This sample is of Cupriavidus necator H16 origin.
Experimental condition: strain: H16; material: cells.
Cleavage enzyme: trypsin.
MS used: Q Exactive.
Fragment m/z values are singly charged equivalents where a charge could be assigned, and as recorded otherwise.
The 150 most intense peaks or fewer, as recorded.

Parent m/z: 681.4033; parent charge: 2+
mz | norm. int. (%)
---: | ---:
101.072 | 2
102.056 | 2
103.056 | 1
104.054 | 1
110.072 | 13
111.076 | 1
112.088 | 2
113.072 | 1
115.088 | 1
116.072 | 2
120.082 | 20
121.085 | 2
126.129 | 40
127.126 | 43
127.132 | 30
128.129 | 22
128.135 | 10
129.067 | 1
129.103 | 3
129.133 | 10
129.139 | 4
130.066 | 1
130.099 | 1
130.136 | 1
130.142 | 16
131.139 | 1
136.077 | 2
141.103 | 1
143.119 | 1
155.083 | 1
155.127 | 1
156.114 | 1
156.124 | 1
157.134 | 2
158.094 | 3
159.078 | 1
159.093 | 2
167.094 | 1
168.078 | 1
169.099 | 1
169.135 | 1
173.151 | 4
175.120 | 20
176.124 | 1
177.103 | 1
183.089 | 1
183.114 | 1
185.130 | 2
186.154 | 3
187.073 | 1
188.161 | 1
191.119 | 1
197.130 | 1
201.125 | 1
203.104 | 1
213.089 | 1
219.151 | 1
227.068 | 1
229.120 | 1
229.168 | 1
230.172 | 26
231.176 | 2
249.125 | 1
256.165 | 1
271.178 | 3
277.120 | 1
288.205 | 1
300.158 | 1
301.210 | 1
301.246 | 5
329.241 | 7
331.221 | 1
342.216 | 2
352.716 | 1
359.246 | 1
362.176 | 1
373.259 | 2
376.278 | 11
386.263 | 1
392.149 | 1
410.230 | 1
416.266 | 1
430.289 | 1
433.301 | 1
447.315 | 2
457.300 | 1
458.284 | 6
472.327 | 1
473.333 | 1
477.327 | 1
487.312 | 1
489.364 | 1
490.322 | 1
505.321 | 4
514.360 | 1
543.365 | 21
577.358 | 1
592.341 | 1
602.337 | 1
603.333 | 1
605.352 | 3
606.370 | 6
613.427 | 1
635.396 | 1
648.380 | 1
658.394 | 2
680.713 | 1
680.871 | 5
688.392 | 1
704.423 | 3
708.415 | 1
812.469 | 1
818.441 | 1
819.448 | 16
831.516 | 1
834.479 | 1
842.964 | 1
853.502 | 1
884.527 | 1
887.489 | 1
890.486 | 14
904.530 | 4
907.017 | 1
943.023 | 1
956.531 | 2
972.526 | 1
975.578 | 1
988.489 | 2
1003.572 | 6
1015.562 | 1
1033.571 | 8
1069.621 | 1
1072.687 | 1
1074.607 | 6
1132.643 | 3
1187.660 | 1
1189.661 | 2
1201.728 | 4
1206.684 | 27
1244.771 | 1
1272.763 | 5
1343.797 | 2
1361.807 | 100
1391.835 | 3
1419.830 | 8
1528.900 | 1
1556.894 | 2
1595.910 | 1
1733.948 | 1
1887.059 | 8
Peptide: (tmt)-VEFVDALAIR
Conf.: 99%
Close rivals: none in contention
Modifications: a TMT 6/10/11-plex tag on the N-terminus
Monoisotopic mass: 1360.7917 Da
Intensity explained: 71%
Backbone bonds with an ion: 9 of 9
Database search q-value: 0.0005
From protein: D-lactate dehydrogenase (cytochrome) (dld, Q0K755)
Protein positions: 260-269
Organism: Cupriavidus necator
Residues whose order the peaks leave open: none
What each peak is: {"102.056": "immonium E", "112.088": "immonium R-NH3", "120.082": "immonium F", "121.085": "immonium F iso1", "126.129": "reporter ion", "127.126": "reporter ion", "127.132": "reporter ion", "128.129": "reporter ion", "128.135": "reporter ion", "129.133": "reporter ion", "129.139": "reporter ion", "130.136": "reporter ion", "130.142": "reporter ion", "131.139": "reporter ion", "158.094": "y1-NH3", "175.120": "y1", "176.124": "y1 iso1", "230.172": "intact tag", "231.176": "intact tag iso1", "256.165": "ALA internal", "271.178": "y2-NH3", "288.205": "y2", "300.158": "DAL internal", "301.246": "a1", "329.241": "b1", "342.216": "y3-NH3", "359.246": "y3", "362.176": "FVD internal", "430.289": "a2", "458.284": "b2", "472.327": "y4", "543.365": "y5", "577.358": "a3", "605.352": "b3", "658.394": "y6", "704.423": "b4", "819.448": "b5", "890.486": "b6", "904.530": "y8", "975.578": "a7", "1003.572": "b7", "1015.562": "y9-H2O", "1033.571": "y9", "1074.607": "b8", "1361.807": "precursor"}